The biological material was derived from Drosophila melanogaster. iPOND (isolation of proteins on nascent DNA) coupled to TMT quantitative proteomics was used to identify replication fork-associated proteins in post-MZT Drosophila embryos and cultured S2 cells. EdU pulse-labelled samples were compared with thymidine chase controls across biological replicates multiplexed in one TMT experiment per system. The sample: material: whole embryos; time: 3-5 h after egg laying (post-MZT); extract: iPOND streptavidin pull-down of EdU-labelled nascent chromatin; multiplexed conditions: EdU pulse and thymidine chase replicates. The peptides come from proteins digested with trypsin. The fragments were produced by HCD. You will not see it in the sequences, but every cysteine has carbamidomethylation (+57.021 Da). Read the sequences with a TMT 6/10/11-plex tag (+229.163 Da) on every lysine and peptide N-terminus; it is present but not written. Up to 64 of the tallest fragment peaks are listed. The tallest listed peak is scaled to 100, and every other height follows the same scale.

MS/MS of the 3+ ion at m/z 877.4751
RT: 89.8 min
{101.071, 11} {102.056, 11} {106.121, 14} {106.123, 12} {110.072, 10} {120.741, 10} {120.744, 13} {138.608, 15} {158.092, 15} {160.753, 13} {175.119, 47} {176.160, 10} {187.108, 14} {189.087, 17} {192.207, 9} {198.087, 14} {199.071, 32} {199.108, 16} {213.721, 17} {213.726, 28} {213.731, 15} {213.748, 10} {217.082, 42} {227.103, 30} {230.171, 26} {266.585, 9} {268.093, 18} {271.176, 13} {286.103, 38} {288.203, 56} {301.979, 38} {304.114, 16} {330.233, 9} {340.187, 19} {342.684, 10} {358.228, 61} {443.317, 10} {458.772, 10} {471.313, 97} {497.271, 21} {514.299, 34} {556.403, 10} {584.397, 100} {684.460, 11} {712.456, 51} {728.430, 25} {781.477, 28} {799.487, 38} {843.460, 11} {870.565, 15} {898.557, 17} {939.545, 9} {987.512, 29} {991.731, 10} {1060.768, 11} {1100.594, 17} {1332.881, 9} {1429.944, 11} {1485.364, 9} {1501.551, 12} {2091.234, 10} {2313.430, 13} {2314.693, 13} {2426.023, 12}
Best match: QLIQSVSESESLLGSDTLPELR, firm
Modified residues: only the fixed ones
Elemental formula: C110[13C]4H193N28[15N]O41
Calculated monoisotopic mass: 2629.4013 Da
Precursor error: +0.8 ppm
Explained intensity: 71%
Bonds covered: 13 of 21
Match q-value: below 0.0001
Protein match: Zinc finger protein swm (swm, Q9VIV2)
Protein's organism: Drosophila melanogaster
Residues the ladder does not order: S7-L12, G14-S15, T17-L18, P19-E20
Peak identities:
101.071: immonium Q
102.056: immonium E
158.092: y1-NH3
175.119: y1
187.108: int(SV)
189.087: int(SE-CO)
199.071: int(SE-H2O)
199.108: int(PE-CO)
217.082: int(SE)
227.103: int(PE)
230.171: intact tag
271.176: y2-NH3
286.103: int(SES-H2O)
288.203: y2
304.114: int(SES)
330.233: a1
340.187: int(LPE)
358.228: b1
443.317: a2
471.313: b2
497.271: y4-NH3
514.299: y4
556.403: a3
584.397: b3
684.460: a4
712.456: b4
728.430: y6
781.477: b5-H2O
799.487: b5
843.460: y7
870.565: a6
898.557: b6
987.512: y9
1100.594: y10